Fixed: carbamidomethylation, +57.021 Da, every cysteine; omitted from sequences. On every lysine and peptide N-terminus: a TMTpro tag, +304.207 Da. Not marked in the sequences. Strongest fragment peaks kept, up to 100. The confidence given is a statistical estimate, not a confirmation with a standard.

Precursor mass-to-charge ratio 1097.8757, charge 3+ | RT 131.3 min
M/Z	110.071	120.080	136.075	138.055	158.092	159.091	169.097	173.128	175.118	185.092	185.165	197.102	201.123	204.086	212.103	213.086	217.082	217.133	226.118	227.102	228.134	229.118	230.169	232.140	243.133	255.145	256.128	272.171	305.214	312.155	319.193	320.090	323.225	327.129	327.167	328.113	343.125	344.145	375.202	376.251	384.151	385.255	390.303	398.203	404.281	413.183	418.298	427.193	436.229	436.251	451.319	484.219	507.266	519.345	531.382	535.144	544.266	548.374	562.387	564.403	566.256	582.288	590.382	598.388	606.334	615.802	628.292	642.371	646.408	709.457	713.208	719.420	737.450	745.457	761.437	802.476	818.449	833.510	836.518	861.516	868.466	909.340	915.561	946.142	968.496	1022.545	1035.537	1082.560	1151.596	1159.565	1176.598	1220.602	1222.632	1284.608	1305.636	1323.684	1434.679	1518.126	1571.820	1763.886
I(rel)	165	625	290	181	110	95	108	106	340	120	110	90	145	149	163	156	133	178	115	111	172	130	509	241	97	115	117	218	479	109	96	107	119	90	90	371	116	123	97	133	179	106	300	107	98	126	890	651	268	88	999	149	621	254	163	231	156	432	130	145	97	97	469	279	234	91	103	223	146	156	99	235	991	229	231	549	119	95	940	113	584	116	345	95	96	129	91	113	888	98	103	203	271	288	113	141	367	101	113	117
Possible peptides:
  LLDDGFGM[Oxidation]DPFPDDLTAPWPEWALPR, probability 0.99
Molecular formula: C147[13C]7H220N32[15N]2O44S; Monoisotopic mass: 3290.5919 Da; Intensity explained: 33%; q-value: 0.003; From protein: Heat shock protein beta-8 (Hspb8, Q9JK92); Residues: 30-55; Protein's organism: Mus musculus; Observed mass: 3290.605 Da; Stretches of unproven order: F6-G7, M8-D9, P10-F11, P12-L15, P18-W19, P20-E21, W22-A23
Peaks accounted for:
175.118: y1
272.171: y2
385.255: y3
642.371: y5
868.466: y7
1151.596: y9
1222.632: y10
1323.684: y11
1763.886: y15
418.298: b1
531.382: b2
646.408: b3
761.437: b4
818.449: b5
1022.545: b7
1284.608: b9
158.092: y1-NH3
255.145: y2-NH3
1220.602: b9-CH4SO
390.303: a1
320.090: int GM[Oxidation]D
328.113: int PDD
344.145: int LDD
413.183: int WPE
484.219: int PEWA
120.080: F immonium
159.091: W immonium
305.214: intact tag

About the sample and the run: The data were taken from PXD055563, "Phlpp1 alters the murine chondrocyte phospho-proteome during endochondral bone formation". Species of origin: Mus musculus. Experimental condition: material: chondrocytes; extract: total protein (unenriched); fraction: 02. Protease for the digest: trypsin. Which instrument? Orbitrap Fusion Lumos.